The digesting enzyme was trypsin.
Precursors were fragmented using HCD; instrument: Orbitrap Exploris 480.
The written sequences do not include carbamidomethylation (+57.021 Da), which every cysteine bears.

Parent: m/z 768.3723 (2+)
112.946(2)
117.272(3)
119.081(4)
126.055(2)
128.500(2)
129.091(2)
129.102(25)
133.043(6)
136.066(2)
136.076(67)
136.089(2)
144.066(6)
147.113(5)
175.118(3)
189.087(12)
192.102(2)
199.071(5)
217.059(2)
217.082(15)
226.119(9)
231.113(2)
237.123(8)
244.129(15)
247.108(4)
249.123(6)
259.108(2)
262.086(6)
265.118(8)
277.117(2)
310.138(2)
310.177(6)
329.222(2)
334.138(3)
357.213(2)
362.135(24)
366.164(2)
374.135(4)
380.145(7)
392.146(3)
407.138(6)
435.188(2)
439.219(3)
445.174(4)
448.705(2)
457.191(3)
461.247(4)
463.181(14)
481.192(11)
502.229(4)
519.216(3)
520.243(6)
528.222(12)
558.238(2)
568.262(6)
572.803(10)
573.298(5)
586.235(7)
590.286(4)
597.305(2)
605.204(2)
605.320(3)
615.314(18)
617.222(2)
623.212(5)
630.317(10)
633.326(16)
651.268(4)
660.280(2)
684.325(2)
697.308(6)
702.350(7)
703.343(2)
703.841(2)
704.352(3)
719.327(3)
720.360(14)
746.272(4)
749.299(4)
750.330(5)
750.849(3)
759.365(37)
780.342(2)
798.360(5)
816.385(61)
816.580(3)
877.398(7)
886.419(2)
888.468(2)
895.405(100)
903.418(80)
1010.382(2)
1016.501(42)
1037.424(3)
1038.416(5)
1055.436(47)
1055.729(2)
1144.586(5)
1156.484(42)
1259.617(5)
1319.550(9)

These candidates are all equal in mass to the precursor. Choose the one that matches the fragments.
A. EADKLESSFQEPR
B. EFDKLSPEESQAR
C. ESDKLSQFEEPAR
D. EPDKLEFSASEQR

Final answer: B, EFDKLSPEESQAR.

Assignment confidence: almost certain
Peak identities:
175.118  y1
461.247  y4
590.286  y5
719.327  y6
816.385  y7
903.418  y8
1016.501  y9
1144.586  y10
572.803  y10^2
1259.617  y11
630.317  y11^2
703.841  y12^2
277.117  b2
392.146  b3
520.243  b4
633.326  b5
720.360  b6
798.360  y7-18
259.108  b2-18
374.135  b3-18
502.229  b4-18
615.314  b5-18
702.350  b6-18
703.343  b6-17
249.123  a2
759.365  precursor-18^2
357.213  internal-DKL
Apparently also in the isolation window: DTYTCPTEEEYK (2+), giving y1 147.113, b2 217.082, y2 310.177, b3 380.145, y3 439.219, b4 481.192, y4 568.262, y5 697.308, y7 895.405, y8 1055.436, y9 1156.484, y10 1319.550